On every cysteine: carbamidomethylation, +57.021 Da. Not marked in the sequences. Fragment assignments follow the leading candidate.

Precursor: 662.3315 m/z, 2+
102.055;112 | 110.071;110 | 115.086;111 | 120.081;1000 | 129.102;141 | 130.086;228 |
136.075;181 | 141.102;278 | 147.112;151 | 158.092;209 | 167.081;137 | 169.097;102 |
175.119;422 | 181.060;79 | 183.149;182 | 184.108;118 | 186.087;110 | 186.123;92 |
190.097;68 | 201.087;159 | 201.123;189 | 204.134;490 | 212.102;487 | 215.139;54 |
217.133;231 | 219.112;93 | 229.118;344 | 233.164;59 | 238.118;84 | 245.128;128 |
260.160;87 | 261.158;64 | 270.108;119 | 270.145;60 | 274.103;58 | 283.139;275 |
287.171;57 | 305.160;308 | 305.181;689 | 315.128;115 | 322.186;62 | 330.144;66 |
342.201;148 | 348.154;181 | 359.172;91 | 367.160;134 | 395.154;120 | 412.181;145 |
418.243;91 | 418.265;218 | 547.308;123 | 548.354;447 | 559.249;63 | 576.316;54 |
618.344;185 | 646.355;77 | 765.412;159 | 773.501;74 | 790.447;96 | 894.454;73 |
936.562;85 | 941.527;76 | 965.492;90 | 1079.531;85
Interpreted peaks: -
Top hit: unidentified

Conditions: Derived from Rattus norvegicus. Conditions of this sample: method: nanoLC-MS/MS, data-dependent acquisition, label-free. Protein digestion was performed with trypsin.